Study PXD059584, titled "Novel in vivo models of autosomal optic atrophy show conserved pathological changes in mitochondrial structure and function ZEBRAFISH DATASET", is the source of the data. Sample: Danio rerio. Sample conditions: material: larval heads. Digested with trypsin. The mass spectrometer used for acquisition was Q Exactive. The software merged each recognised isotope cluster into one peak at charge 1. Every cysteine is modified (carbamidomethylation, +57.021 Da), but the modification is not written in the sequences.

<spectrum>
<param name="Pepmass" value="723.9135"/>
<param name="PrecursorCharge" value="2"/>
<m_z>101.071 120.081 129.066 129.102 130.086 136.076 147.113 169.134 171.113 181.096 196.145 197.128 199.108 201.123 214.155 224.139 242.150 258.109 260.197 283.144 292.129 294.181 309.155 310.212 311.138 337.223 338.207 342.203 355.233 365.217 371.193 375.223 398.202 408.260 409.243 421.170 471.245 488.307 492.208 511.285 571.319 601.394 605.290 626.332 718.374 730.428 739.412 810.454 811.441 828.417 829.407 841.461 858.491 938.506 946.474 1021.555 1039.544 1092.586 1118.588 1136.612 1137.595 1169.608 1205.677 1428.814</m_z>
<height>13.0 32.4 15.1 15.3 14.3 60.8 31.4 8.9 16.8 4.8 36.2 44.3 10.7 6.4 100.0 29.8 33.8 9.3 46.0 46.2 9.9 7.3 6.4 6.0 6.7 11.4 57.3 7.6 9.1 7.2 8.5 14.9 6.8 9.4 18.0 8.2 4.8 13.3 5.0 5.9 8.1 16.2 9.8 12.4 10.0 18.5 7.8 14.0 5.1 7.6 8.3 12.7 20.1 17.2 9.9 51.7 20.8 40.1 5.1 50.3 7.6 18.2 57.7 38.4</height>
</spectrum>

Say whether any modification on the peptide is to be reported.
No reportable modification.

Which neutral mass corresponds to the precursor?
The calculation (m/z − 1.00728) × 2 returns 1445.812 Da.

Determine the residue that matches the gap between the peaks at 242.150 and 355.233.
The two peaks differ by 113.083; this matches leucine or isoleucine (L/I), residue mass 113.084.

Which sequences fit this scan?
QILAYQELLDIK
Est. probability: 0.99

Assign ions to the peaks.
y1 147.113
y2 260.197
y3 375.223
y4 488.307
y5 601.394
y6 730.428
y7 858.491
y8 1021.555
y8^2 511.285
y9 1092.586
y10 1205.677
b2 242.150
b3 355.233
y1-H2O 129.102
y1-NH3 130.086
y7-NH3 841.461
b2-H2O 224.139
b3-H2O 337.223
b3-NH3 338.207
b4-H2O 408.260
b4-NH3 409.243
b5-H2O 571.319
b7-H2O 828.417
b7-NH3 829.407
b10-H2O 1169.608
a1 101.071
a2 214.155
int(QE) 258.109
int(YQ) 292.129
int(LLD) 342.203
int(QEL) 371.193
int(YQE) 421.170
int(ELLD) 471.245
int(AYQE) 492.208
imm. Y 136.076

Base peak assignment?
The ion a2 gives the peak at m/z 214.155; it corresponds to the first 2 residues (QI), charge 1+, minus CO.

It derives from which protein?
Uncharacterized protein isoform X1 (wu:fj22d03, A0A8M9PYS6), residues 408 to 419; the same sequence is also encoded elsewhere (other genes: 1).

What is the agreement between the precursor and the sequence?
The theoretical m/z is 723.9138, which gives an error of -0.4 ppm.

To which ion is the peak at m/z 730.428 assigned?
The m/z 730.428 peak is y6, meaning the last 6 residues (ELLDIK), charge 1+.